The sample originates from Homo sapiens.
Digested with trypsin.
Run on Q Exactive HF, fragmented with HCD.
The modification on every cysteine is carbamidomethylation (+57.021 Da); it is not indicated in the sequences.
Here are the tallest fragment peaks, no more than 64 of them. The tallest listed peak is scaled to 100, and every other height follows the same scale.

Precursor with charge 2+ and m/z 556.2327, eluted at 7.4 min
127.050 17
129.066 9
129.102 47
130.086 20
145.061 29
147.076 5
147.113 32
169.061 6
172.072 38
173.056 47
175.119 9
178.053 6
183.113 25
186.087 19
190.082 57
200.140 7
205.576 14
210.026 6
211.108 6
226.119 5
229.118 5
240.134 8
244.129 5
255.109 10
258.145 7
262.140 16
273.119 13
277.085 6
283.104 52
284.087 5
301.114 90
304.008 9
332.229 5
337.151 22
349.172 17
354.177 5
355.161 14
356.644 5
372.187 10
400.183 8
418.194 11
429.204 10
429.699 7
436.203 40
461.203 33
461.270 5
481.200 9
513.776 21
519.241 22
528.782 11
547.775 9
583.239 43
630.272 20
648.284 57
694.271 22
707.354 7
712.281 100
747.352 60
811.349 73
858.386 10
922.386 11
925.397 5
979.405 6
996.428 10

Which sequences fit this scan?
N[+0.9840]GQVEM[+15.9949]SSDK (firm, 98%)

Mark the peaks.
y6 (712.281), b3 (301.114), y7 (811.349), y7-CH4SO (747.352), y6-CH4SO (648.284), b3-H2O (283.104), y1-H2O (129.102), b2 (173.056), y5 (583.239), y4 (436.203), y8-H2O++ (461.203), y1 (147.113), a2 (145.061), y5-CH4SO (519.241), y6-H2O (694.271), y1-NH3 (130.086), int(GQ) (186.087), y3 (349.172), y2 (262.140), a3 (273.119), y4-H2O (418.194), y8-NH3 (922.386), a4 (372.187), y9 (996.428), b4 (400.183), int(VE-H2O) (211.108), y9-NH3 (979.405), int(EM[+15.9949]) (277.085), y6++ (356.644), int(VE) (229.118), b3-NH3 (284.087), y2-H2O (244.129)